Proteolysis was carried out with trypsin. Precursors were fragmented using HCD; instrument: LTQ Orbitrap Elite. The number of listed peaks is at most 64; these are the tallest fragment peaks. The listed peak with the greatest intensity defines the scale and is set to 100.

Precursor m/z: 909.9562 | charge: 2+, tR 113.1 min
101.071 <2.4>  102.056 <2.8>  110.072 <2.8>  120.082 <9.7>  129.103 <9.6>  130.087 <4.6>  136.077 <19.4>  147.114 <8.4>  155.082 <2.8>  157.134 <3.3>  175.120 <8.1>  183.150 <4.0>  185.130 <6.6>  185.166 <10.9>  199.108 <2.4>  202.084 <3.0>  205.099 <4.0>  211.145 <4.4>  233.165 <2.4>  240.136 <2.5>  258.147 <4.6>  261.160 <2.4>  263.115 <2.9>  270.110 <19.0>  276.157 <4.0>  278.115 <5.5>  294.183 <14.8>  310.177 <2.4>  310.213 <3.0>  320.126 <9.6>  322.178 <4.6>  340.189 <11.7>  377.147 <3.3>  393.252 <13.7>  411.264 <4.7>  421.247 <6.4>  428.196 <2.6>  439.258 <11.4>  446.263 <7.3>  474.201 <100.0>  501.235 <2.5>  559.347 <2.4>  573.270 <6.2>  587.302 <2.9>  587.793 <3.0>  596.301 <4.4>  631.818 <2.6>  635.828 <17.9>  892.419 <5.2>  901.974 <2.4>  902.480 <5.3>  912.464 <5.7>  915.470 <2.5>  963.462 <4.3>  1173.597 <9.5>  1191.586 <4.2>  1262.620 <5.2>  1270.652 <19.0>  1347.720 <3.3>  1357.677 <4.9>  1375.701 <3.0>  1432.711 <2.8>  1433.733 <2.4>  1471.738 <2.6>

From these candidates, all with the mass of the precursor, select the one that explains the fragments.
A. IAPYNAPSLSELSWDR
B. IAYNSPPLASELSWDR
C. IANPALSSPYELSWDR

IAYNSPPLASELSWDR, option B. b and y ions matched: 3 for A, 10 for B and 2 for C.

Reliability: 99%
Annotation: 102.056 is immonium E; 136.077 is immonium Y; 157.134 is a2; 175.120 is y1; 185.130 is b2; 587.302 is y10^2; 635.828 is y11^2; 892.419 is y7; 963.462 is y8; 1173.597 is y10; 1270.652 is y11; 1357.677 is y12; 1471.738 is y13